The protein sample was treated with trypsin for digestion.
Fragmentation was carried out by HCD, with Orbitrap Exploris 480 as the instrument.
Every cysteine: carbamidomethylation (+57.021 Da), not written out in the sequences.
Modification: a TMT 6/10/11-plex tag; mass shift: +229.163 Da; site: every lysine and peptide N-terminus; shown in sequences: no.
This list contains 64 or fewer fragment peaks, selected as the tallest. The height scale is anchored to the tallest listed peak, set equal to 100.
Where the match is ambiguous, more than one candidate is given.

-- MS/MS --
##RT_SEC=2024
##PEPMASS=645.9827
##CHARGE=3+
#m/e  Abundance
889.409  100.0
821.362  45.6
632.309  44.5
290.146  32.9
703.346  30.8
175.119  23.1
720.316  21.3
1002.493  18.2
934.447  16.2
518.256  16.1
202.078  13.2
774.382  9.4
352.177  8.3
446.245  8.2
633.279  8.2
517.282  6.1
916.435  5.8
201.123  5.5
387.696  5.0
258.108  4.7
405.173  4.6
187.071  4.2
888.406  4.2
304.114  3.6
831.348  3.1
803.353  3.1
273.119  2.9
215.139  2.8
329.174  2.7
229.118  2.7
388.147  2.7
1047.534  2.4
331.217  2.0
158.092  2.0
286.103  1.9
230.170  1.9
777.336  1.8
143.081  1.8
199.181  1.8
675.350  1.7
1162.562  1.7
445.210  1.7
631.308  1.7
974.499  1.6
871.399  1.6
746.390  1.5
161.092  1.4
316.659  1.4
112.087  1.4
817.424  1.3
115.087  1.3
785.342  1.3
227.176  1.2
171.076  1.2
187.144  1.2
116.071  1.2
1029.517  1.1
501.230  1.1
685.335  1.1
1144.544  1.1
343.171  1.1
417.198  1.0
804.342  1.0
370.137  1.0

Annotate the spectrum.
175.119 [y1], 290.146 [y2], 405.173 [y3], 518.256 [y4], 633.279 [y5], 720.316 [y6], 821.362 [y7], 934.447 [y8], 1047.534 [y9], 1162.562 [y10], 331.217 [b1], 446.245 [b2], 517.282 [b3], 632.309 [b4], 703.346 [b5], 774.382 [b6], 889.409 [b7], 1002.493 [b8], 158.092 [y1-17], 273.119 [y2-17], 388.147 [y3-17], 501.230 [y4-17], 804.342 [y7-17], 916.435 [y8-18], 1029.517 [y9-18], 1144.544 [y10-18], 685.335 [b5-18], 871.399 [b7-18], 675.350 [a5], 746.390 [a6], 974.499 [a8], 115.087 [internal-AA-28], 143.081 [internal-AA], 187.071 [internal-DA], 187.144 [internal-LT-28], 199.181 [internal-LL-28], 201.123 [internal-DL-28], 215.139 [internal-LT], 227.176 [internal-LL], 229.118 [internal-DL], 258.108 [internal-ADA], 286.103 [internal-TSD-18], 304.114 [internal-TSD], 417.198 [internal-LTSD], 112.087 [R-17 immonium], 230.170 [whole tag]

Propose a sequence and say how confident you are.
TDADAADLLTSDIDDR
Estimated probability: 0.99

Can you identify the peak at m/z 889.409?
The ion observed at m/z 889.409 is b7. It represents the first 7 residues (TDADAAD), charge 1+.

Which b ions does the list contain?
b1, b2, b3, b4, b5, b6, b7 and b8.

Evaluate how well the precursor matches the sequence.
Using the theoretical m/z of 645.9830, one obtains an error of -0.5 ppm.

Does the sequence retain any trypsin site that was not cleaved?
Missed cleavages: none.